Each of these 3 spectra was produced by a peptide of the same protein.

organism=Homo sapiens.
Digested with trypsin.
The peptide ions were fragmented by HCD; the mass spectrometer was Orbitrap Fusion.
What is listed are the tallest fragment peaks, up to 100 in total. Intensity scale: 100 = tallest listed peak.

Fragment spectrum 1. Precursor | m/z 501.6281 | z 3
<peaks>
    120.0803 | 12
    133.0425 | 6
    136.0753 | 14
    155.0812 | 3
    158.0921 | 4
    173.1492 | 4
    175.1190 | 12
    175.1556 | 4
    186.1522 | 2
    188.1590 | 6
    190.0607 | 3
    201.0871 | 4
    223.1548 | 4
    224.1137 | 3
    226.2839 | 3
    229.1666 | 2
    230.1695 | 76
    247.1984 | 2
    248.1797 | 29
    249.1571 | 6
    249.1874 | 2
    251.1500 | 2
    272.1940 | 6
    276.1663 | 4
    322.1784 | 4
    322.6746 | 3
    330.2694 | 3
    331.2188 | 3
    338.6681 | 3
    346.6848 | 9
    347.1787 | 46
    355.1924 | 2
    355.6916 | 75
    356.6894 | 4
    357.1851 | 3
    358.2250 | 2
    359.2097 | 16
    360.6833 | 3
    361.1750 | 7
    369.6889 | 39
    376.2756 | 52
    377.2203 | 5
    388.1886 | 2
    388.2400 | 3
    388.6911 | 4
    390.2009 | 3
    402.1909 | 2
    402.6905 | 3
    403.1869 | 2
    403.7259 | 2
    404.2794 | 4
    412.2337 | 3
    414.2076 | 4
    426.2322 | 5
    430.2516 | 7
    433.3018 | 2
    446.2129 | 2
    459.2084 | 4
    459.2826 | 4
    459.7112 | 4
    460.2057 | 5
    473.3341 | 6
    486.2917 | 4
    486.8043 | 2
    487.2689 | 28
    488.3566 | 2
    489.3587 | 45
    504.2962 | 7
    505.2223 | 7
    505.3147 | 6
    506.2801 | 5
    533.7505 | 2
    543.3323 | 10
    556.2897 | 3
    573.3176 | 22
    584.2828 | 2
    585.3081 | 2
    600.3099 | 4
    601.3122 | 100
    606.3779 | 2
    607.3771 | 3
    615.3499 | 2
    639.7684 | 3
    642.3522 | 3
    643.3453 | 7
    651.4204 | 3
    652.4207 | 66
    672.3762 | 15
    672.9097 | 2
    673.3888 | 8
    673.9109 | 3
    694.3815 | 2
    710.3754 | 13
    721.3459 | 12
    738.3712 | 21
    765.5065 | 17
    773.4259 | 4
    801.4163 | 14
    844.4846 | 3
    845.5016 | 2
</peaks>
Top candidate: [+229.1629]-EQNHLYLK[+229.1629] (0.99)
Peak labels: 601.3122 [b3] | 230.1695 [whole tag] | 652.4207 [y3] | 376.2756 [y1] | 489.3587 [y2] | 369.6889 [b4++] | 487.2689 [b2] | 573.3176 [a3] | 738.3712 [b4] | 765.5065 [y4] | 359.2097 [b1] | 136.0753 [imm(Y)] | 710.3754 [a4] | 721.3459 [b4-NH3] | 361.1750 [b4-NH3++] | 426.2322 [b5++] | 223.1548 [int. HL-CO] | 331.2188 [a1] | 360.6833 [b4-H2O++] | 251.1500 [int. HL] | 584.2828 [b3-NH3]

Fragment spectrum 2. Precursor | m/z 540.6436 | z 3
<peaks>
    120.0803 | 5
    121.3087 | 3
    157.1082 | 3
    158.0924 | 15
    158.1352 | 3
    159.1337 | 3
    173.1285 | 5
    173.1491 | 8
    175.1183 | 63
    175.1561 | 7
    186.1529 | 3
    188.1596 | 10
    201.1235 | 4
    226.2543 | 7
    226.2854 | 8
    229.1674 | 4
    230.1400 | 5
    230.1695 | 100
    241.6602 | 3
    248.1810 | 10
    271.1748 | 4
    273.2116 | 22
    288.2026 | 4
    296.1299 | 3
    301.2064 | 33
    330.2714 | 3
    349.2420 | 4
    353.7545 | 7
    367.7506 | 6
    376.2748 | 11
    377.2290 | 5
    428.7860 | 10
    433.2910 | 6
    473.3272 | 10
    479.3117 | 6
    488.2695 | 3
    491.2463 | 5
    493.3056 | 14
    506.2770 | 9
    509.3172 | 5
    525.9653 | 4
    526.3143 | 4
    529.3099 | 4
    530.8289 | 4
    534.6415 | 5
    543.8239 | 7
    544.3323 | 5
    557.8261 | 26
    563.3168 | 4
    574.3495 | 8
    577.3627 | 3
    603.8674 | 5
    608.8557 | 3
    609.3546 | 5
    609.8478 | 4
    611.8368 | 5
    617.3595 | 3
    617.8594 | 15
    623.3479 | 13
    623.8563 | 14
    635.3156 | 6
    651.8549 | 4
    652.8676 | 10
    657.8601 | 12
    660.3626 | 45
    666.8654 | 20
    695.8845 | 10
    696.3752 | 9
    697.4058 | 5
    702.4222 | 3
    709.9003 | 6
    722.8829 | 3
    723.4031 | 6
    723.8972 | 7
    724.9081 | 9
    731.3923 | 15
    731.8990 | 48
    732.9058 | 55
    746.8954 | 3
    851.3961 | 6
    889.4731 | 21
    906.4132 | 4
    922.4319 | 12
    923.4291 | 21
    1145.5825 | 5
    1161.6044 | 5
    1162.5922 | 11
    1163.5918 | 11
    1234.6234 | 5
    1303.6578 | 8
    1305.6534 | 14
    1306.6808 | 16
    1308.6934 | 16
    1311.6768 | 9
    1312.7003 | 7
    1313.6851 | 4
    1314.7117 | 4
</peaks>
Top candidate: [+229.1629]-APTK[+229.1629]EEMSLR (0.99)
Peak labels: 230.1695 [whole tag] | 175.1183 [y1] | 660.3626 [y9++] | 301.2064 [b1] | 557.8261 [b6++] | 273.2116 [a1] | 666.8654 [b8++] | 158.0924 [y1-NH3] | 493.3056 [b5++] | 623.3479 [b7++] | 657.8601 [b8-H2O++] | 428.7860 [b4++] | 506.2770 [y4] | 635.3156 [y5] | 723.4031 [b9++] | 534.6415 [parent-H2O+++] | 611.8368 [y8++] | 651.8549 [y9-NH3++] | 1314.7117 [b8-H2O] | 288.2026 [y2] | 271.1748 [y2-NH3] | 488.2695 [y4-H2O] | 157.1082 [y1-H2O]

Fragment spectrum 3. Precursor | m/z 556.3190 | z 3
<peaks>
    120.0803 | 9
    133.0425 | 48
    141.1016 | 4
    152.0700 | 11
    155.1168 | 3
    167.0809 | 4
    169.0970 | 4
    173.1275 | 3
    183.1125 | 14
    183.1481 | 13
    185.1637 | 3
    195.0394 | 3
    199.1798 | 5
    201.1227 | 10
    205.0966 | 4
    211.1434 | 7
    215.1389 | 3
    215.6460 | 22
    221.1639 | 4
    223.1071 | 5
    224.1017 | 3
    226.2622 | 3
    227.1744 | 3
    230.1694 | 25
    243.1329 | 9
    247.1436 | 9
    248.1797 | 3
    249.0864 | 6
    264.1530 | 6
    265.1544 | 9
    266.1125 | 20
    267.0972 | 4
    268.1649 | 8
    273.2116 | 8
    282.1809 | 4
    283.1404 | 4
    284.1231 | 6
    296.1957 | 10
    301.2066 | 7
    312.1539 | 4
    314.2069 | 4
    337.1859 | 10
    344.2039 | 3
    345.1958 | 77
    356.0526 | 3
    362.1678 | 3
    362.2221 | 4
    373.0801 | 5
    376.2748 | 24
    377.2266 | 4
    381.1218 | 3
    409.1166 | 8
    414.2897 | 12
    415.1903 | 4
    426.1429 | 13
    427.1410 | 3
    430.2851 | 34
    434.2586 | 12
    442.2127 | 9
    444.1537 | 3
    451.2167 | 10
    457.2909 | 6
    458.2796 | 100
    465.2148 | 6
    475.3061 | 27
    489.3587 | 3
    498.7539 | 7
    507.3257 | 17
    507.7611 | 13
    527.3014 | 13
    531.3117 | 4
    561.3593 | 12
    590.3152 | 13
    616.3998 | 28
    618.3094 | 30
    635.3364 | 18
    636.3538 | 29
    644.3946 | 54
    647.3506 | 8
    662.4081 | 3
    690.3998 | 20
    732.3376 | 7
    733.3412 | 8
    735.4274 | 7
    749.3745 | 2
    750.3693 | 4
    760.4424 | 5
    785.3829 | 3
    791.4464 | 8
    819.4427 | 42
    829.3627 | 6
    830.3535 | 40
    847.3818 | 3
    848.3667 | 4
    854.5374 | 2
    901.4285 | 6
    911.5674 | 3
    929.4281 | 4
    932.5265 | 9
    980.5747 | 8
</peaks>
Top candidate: [+229.1629]-AIFEELVEMK[+229.1629] (0.99)
Peak labels: 819.4427 [b5] | 636.3538 [y3] | 230.1694 [whole tag] | 376.2748 [y1] | 690.3998 [b4] | 414.2897 [b2] | 561.3593 [b3] | 932.5265 [b6] | 120.0803 [imm(F)] | 273.2116 [a1] | 791.4464 [a5] | 735.4274 [y4] | 301.2066 [b1] | 662.4081 [a4]

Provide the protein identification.
Abnormal spindle-like microcephaly-associated protein (ASPM, Q8IZT6).